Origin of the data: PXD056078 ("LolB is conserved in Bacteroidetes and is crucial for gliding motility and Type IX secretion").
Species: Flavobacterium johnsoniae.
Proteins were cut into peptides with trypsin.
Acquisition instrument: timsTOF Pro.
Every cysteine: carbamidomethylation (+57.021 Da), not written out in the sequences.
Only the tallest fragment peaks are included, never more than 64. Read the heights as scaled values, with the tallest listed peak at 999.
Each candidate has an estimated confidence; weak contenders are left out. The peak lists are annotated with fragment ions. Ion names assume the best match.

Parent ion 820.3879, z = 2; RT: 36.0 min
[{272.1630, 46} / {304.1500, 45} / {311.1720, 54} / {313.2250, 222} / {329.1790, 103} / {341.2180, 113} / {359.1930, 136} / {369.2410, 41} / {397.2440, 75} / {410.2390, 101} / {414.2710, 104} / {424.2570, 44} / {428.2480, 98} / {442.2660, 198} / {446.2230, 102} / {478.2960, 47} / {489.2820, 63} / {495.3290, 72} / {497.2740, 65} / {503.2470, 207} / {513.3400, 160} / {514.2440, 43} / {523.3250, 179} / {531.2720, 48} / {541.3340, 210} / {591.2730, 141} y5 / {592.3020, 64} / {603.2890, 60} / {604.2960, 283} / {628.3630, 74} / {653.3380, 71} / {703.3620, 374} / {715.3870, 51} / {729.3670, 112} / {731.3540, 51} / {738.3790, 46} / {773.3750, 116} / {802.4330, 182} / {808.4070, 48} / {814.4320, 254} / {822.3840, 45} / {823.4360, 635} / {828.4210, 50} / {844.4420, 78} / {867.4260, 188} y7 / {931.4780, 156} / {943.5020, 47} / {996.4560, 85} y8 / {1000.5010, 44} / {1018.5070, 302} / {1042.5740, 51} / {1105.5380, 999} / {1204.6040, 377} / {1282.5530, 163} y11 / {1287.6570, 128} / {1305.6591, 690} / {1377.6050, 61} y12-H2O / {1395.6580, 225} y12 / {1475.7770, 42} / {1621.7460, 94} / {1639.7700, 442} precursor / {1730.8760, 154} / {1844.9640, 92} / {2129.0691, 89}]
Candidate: MLIGNDEYLSEAER, 0.90
Molecular formula: C69H110N18O26S
Calculated mass: 1638.7559 Da
Share of listed intensity explained: 13%
Bonds covered: 5 of 13
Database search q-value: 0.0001
From protein: Type II restriction enzyme (Fjoh_3075, A5FFC1)
Residues: 214-227
Order taken from the database: M1-L2, G4-D6, Y8-L9, S10-R14